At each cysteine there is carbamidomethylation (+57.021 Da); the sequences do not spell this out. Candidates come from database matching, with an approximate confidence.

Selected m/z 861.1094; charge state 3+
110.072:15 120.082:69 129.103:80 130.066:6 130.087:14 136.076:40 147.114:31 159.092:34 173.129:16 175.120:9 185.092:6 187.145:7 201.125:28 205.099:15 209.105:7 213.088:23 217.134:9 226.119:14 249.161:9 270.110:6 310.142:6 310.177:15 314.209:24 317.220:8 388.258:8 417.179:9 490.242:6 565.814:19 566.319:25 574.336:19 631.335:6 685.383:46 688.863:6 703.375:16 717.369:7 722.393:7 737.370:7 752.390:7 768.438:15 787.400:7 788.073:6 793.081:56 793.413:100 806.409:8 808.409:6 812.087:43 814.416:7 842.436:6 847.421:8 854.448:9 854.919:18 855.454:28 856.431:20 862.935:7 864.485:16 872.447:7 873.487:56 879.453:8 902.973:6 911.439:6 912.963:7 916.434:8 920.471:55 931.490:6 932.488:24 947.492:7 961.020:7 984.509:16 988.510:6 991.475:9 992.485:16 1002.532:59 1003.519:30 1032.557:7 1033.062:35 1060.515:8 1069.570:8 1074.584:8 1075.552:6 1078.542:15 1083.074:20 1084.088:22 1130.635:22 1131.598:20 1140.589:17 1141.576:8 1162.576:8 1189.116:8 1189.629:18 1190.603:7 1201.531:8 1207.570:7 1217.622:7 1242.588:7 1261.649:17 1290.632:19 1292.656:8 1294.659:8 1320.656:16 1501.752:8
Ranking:
#1 FGPDTSLKTMELMKEGLEWAGLK 99%
Modifications: none
Elemental formula: C116H185N27O35S2
Mass error: +3.7 ppm
Cleavages seen: 18 of 22
From protein: S-methylmethionine--homocysteine S-methyltransferase BHMT2 (BHMT2, Q9H2M3)
Organism: Homo sapiens
Residues the ladder does not order: S6-L7, K8-T9, G16-L17, G21-L22
Annotated peaks: 793.413 y21³⁺ M+1, 129.103 y1-H2O, 120.082 F immonium, 1002.532 y9, 873.487 y8, 793.081 y21³⁺, 812.087 y22³⁺, 159.092 W immonium, 147.114 y1, 566.319 y10²⁺ M+1, 932.488 y16²⁺, 1130.635 y10, 1131.598 y20-H2O²⁺, 1083.074 y19²⁺, 565.814 y10²⁺, 574.336 y5, 854.919 b15²⁺, 1261.649 y11, 1140.589 y20²⁺, 703.375 y6, 984.509 y9-H2O, 1320.656 b12, 205.099 b2, 1078.542 b10, 130.087 y1-NH3, 417.179 b4, 1292.656 a12, 1189.116 y21²⁺, 317.220 y3, 388.258 y4, 1060.515 b10-H2O, 1217.622 y22²⁺, 1207.570 b11, 947.492 b9, 752.390 y13²⁺, 1032.557 y18²⁺, 270.110 int. GPD, 631.335 y11²⁺

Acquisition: Source organism: Homo sapiens. The peptides come from proteins digested with trypsin. Fragmentation | HCD.